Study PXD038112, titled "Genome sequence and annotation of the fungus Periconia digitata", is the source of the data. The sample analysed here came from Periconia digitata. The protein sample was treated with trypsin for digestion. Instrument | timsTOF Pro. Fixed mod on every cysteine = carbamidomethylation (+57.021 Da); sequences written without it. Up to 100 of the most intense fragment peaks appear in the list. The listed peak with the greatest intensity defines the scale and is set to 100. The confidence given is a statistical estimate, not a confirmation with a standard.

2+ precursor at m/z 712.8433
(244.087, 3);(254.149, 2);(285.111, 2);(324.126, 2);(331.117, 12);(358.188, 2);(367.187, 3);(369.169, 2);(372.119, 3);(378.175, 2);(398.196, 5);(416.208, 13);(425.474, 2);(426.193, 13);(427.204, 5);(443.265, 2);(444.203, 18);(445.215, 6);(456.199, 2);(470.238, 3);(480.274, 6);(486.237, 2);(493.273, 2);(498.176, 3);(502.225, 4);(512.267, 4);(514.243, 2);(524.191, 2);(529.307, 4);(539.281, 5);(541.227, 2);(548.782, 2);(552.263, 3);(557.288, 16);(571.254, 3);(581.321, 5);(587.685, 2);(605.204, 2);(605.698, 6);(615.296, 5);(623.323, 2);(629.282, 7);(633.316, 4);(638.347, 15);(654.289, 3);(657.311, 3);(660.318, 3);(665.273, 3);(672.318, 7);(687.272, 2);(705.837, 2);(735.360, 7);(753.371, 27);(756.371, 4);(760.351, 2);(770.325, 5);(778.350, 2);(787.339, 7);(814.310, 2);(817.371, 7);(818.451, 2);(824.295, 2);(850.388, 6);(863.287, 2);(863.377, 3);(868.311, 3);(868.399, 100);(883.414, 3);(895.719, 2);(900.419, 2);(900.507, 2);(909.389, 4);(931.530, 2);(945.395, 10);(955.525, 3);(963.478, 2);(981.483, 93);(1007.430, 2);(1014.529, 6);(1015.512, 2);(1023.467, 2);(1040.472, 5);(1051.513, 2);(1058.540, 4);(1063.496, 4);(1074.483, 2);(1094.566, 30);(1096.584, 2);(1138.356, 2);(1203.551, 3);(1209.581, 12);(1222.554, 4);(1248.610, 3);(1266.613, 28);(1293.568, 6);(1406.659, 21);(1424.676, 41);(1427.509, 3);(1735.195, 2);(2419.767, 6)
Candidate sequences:
1. SAGDLLDDGTLYGK, probability 0.99
Calculated mass: 1423.6831 Da; Measured neutral mass: 1423.672 Da; Order not fixed by the main ion series: S1-A2, Y12-K14
Interpreted peaks: [(367.187, "y(3)+"), (480.274, "y(4)+"), (581.321, "y(5)+"), (638.347, "y(6)+"), (753.371, "y(7)+"), (868.399, "y(8)+"), (981.483, "y(9)+"), (1094.566, "y(10)+"), (1209.581, "y(11)+"), (1266.613, "y(12)+"), (331.117, "b(4)+"), (444.203, "b(5)+"), (557.288, "b(6)+"), (672.318, "b(7)+"), (787.339, "b(8)+"), (945.395, "b(10)+"), (735.360, "y(7)-H2O+"), (850.388, "y(8)-H2O+"), (963.478, "y(9)-H2O+"), (1248.610, "y(12)-H2O+"), (660.318, "y(13)-H2O++"), (426.193, "b(5)-H2O+"), (539.281, "b(6)-H2O+"), (1040.472, "b(11)-H2O+"), (1203.551, "b(12)-H2O+"), (416.208, "a(5)+"), (1424.676, "precursor+")]